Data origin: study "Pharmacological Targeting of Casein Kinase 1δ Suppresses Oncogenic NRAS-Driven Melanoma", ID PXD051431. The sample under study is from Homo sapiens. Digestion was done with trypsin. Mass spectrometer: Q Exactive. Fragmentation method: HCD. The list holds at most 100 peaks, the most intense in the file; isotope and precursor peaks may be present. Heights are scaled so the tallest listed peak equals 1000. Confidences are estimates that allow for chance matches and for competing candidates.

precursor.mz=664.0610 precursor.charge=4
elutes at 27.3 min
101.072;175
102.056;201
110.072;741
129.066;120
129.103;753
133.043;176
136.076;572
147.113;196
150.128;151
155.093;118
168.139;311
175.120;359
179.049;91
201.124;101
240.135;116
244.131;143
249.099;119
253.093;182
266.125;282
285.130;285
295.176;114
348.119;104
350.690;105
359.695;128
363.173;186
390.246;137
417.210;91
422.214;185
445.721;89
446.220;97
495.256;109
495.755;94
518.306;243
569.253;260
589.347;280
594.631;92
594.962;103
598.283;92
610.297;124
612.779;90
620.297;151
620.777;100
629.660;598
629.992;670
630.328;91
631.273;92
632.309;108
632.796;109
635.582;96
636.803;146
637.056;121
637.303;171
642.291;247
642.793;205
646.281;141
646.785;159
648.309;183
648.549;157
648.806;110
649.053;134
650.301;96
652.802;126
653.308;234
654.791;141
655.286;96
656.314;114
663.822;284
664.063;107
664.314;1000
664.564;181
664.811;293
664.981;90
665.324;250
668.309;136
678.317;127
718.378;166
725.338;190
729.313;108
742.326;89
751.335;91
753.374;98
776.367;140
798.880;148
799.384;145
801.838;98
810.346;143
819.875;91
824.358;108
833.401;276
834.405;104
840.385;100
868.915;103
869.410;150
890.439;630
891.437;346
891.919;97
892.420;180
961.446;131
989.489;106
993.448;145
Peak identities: y(1) +R = 175.120, y(3) +SK = 390.246, y(4) +Q = 518.306, y(5) +A = 589.347, y(5)^2+ = 295.176, y(6) +E = 718.378, y(6)^2+ = 359.695, y(6)^3+ = 240.135, y(7) +D = 833.401, y(7)^2+ = 417.210, y(8) +G = 890.439, y(8)^2+ = 445.721, y(9) +V = 989.489, y(9)^2+ = 495.256, y(17)^2+ = 993.448, b(2) +HQ = 266.125, b(4) +GV = 422.214, b(5) +M[Oxidation] = 569.253, b(5)^2+ = 285.130, b(6) +V = 668.309, b(7) +G = 725.338, b(7)^2+ = 363.173, b(13)^2+ = 751.335, y(6)-18^2+ = 350.690, b(2)-17 = 249.099, b(6)-18 = 650.301, b(13)-18^2+ = 742.326, immonium Q = 101.072, immonium E = 102.056, immonium H = 110.072, immonium C(cam) = 133.043, immonium Y = 136.076, y(8)^2+ M+1 = 446.220, y(9)^2+ M+1 = 495.755, y(7) M+1 = 834.405, y(8) M+1 = 891.437
Sequence: HQGVM[Oxidation]VGM[Carbamidomethyl]GQKDC[Carbamidomethyl]YVGDEAQSKR
Reliability: 30%
Could also be: HQGVM[Oxidation]VGMGQK[Carbamidomethyl]DC[Carbamidomethyl]YVGDEAQSKR (30%); HQGVM[Oxidation]VGMGQKD[Carbamidomethyl]C[Carbamidomethyl]YVGDEAQSKR (10%)
Localization is not certain.
Measured neutral mass: 2652.215 Da